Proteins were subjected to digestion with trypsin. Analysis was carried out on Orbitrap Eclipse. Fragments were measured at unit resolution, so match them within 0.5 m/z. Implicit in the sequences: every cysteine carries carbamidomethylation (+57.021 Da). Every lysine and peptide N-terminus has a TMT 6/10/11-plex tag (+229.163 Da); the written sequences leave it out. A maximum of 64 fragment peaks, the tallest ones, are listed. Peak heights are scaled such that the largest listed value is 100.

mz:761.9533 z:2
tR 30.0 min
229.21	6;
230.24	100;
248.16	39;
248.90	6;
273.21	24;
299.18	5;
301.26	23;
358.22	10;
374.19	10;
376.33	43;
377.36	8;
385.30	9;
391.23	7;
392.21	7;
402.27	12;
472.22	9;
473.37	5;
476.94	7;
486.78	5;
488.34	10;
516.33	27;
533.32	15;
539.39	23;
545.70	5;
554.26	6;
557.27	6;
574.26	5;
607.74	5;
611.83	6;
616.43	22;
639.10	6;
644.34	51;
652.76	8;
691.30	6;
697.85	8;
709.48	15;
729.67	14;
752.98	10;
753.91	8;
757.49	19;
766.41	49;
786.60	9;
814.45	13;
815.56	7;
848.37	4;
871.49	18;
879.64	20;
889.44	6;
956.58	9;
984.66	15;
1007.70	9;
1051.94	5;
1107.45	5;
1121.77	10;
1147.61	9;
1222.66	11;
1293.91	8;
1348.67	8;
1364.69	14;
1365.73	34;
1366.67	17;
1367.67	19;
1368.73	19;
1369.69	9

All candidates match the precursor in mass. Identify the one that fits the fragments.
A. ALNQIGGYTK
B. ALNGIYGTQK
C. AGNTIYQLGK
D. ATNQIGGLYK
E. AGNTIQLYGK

The answer is D. Ion matches (b and y): 8 for A, 5 for B, 8 for C, 19 for D and 10 for E.

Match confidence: very strong
Matched peaks: {"644.34": "b_4", "766.41": "y_5", "376.33": "y_1", "516.33": "b_3", "273.21": "a_1", "539.39": "y_2", "301.26": "b_1", "616.43": "a_4", "879.64": "y_6", "757.49": "b_5", "871.49": "b_7", "709.48": "y_4", "984.66": "b_8", "814.45": "b_6", "402.27": "b_2", "1222.66": "y_9", "752.98": "p-H2O++", "374.19": "a_2", "1121.77": "y_8", "358.22": "y_1-H2O", "488.34": "a_3", "956.58": "a_8", "1007.70": "y_7", "385.30": "b_2-NH3", "1147.61": "b_9", "377.36": "y_1 isotope", "815.56": "b_6 isotope", "611.83": "y_9++"}